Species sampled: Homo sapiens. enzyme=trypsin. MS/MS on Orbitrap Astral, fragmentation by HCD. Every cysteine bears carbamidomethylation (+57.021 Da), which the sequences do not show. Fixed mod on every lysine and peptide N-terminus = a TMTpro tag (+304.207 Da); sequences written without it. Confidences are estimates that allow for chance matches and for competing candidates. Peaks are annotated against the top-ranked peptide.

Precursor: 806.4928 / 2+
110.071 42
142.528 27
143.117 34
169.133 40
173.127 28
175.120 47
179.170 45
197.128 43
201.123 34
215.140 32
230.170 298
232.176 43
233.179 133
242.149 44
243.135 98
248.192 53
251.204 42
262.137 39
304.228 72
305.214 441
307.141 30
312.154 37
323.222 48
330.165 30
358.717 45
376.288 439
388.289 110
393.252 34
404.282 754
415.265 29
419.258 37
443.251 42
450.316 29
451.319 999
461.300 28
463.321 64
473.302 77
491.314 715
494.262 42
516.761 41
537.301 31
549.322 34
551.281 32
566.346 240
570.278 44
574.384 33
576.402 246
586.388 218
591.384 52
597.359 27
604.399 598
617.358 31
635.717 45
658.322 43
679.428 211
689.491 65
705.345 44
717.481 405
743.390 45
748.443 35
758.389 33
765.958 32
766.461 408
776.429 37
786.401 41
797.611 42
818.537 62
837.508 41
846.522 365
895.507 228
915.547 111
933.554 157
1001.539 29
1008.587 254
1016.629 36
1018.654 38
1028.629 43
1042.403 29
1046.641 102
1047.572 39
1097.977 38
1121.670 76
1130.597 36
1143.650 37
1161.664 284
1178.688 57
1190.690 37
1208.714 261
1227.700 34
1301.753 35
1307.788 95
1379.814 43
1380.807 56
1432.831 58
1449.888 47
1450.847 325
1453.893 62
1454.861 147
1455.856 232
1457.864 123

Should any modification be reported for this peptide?
Nope.

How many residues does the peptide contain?
Peptide length = 9 residues.

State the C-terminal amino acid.
That is lysine (K).

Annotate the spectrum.
451.319 = y1 | 566.346 = y2 | 679.428 = y3 | 766.461 = y4 | 895.507 = y5 | 1008.587 = y6 | 1121.670 = y7 | 404.282 = b1 | 491.314 = b2 | 604.399 = b3 | 717.481 = b4 | 846.522 = b5 | 933.554 = b6 | 1046.641 = b7 | 1161.664 = b8 | 549.322 = y2-NH3 | 1190.690 = y8-H2O | 473.302 = b2-H2O | 586.388 = b3-H2O | 915.547 = b6-H2O | 1028.629 = b7-H2O | 1143.650 = b8-H2O | 376.288 = a1 | 463.321 = a2 | 576.402 = a3 | 689.491 = a4 | 173.127 = SI-CO internal | 201.123 = SI internal | 215.140 = LE-CO internal | 243.135 = LE internal | 312.154 = LES-H2O internal | 330.165 = LES internal | 443.251 = SILE internal | 305.214 = whole tag

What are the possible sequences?
1. VSILESLDK, probability 99%

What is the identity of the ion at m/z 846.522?
m/z 846.522, ion b5, the first 5 residues (VSILE), charge 1+.

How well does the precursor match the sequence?
Against the calculated m/z of 806.4943, the error is -1.8 ppm.

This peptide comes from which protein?
cAMP-dependent protein kinase type I-alpha regulatory subunit (PRKAR1A, P10644), residues 253 to 261.

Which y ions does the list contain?
y1, y2, y3, y4, y5, y6 and y7.